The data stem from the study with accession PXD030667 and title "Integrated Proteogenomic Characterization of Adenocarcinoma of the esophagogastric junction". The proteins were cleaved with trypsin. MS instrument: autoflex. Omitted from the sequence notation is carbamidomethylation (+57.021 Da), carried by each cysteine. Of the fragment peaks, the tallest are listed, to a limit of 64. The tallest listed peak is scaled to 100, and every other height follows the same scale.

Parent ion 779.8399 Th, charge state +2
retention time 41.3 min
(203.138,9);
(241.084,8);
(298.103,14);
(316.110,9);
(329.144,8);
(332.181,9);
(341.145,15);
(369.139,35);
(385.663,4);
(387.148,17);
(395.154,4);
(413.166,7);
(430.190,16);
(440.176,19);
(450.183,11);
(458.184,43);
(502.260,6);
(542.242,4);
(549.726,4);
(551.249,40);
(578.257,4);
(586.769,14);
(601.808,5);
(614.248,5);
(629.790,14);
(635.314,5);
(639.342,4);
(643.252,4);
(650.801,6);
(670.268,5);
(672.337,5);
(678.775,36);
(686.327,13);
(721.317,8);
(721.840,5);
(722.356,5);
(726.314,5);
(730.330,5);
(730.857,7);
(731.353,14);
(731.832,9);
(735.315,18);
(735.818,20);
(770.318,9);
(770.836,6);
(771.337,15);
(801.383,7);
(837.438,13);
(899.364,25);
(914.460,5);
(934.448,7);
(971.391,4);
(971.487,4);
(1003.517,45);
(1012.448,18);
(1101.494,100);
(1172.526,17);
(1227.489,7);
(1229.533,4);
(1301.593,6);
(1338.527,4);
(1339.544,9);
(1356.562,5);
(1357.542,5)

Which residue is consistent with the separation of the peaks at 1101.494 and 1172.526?
A residue mass of 71.037, that of alanine (A), matches the observed gap of 71.032.

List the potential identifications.
EEGAAPS[+79.9663]PTHVAELA (99%)

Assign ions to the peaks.
203.138 (y2); 241.084 (b2-18); 298.103 (b3-18); 316.110 (b3); 329.144 (internal EGAA); 332.181 (y3); 369.139 (b4-18); 387.148 (b4); 430.190 (a5); 440.176 (b5-18); 458.184 (b5); 502.260 (y10-98^2+); 542.242 (y10-18^2+); 551.249 (y10^2+); 586.769 (y11^2+); 601.808 (y13-98^2+); 614.248 (b12^2+); 629.790 (b13-98^2+); 635.314 (internal PTHVAE); 639.342 (y6); 650.801 (y13^2+); 678.775 (b13^2+); 686.327 (b14-98^2+); 721.317 (b8-98); 726.314 (b14-18^2+); 730.857 (prec-98^2+); 735.315 (b14^2+); 735.818 (b14^2+ 13C); 770.836 (prec-18^2+); 771.337 (prec-17^2+); 837.438 (y8); 1003.517 (y10-98); 1101.494 (y10); 1172.526 (y11); 1227.489 (b12); 1338.527 (b13-18)

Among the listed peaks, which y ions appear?
y2, y3, y6, y8, y10, y11 and y13.

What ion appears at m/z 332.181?
m/z 332.181 is due to y3, that is, the last 3 residues (ELA), charge 1+.